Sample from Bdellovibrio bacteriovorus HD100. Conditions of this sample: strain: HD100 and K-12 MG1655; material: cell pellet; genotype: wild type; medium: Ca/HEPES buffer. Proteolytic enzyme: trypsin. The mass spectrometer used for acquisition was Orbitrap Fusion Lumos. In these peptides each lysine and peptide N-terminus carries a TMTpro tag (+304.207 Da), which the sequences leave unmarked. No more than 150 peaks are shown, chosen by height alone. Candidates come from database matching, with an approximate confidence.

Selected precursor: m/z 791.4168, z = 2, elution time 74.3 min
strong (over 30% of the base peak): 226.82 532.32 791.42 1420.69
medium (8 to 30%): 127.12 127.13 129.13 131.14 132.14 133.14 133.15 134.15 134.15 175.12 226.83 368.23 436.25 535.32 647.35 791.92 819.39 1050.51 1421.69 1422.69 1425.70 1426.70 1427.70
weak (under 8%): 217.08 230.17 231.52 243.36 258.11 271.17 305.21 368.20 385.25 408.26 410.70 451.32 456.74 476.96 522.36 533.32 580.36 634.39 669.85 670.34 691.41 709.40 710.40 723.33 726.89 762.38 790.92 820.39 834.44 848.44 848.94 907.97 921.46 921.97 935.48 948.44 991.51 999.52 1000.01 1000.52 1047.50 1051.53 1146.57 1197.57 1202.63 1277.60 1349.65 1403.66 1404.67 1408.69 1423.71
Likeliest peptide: MVVGEDDFPIR
Confidence: almost certain, 99%
Molecular formula: C64[13C]7H113N15[15N]2O21S | Calculated monoisotopic mass: 1580.8193 Da | Explained intensity: 44% | Bonds covered: 9 of 10 | Protein: Methylase (Bd3687, Q6MH69) | Protein's organism: Bdellovibrio bacteriovorus
Explained peaks: reporter (127.12), reporter (127.13), reporter (129.13), reporter (131.14), reporter (132.14), reporter (133.14), reporter (133.15), reporter (134.15), reporter (134.15), y1 (175.12), y2-NH3 (271.17), cleaved tag (305.21), y3-NH3 (368.23), y3 (385.25), a1 (408.26), b1 (436.25), y4 (532.32), y4 M+1 (533.32), b2 (535.32), b3 (634.39), y5 (647.35), b4 (691.41), y6 (762.38), b6 (935.48), y8 (948.44), y9 (1047.50), b7 (1050.51), y10 (1146.57), b8 (1197.57)